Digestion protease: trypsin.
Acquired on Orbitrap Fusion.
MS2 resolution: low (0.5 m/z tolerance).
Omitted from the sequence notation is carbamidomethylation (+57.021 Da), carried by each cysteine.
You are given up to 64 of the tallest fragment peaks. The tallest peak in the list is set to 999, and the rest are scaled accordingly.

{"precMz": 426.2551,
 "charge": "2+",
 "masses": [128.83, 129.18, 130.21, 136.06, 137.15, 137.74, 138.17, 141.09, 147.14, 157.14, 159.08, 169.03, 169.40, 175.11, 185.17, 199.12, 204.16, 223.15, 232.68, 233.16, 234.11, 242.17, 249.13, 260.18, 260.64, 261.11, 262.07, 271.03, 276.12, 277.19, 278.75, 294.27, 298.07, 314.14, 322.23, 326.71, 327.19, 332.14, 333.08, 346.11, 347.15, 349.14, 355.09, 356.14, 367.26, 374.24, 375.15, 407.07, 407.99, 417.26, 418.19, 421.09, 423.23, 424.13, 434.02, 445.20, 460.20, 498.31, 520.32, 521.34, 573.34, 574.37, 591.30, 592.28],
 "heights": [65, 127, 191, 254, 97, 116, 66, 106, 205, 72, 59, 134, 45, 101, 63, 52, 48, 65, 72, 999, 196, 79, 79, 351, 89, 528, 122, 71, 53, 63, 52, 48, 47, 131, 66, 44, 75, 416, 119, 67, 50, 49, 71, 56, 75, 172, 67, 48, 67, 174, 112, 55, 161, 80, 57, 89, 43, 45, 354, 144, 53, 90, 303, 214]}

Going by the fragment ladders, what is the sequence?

Taking the precursor at m/z 426.2551 with its charge of 2+, we get a neutral mass of 850.496 Da.

Starting from water plus a proton (19.018), the y series reads from the C-terminus:
y1 147.14: +128.12 = K/Q
y2 260.18: +113.04 = L/I
y3 423.23: +163.05 = Y
y4 520.32: +97.09 = P
y5 591.30: +70.98 = A
MH+ minus the last y ion: 260.20 = a gap that may be E + M, or F + L/I, or L/I + M(+15.99), or P + Y (this step gives no order)

We read the b series from the N-terminus, starting from a proton (1.007):
b2 261.11: +260.10 = a gap that may be E + M, or F + L/I, or L/I + M(+15.99), or P + Y (this step gives no order)
b3 332.14: +71.03 = A

What the steps support is (260.10 Da)APYL(K/Q); they leave the rest open. Leu and Ile weigh the same, so both are written L.

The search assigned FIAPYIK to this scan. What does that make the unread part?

- FI: calculated 260.152, observed 260.10
Whole peptide: calculated 850.495 Da, measured 850.496.

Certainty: 99%
Fragment matches: Y immonium 136.06, y1 147.14, a2 233.16, y2-H2O 242.17, y2 260.18, y4²⁺ 260.64, b2 261.11, b3-H2O 314.14, b3 332.14, precursor-H2O²⁺ 417.26, y3 423.23, y4 520.32, y4 iso1 521.34, b5-H2O or y5-NH3 574.37, y5 591.30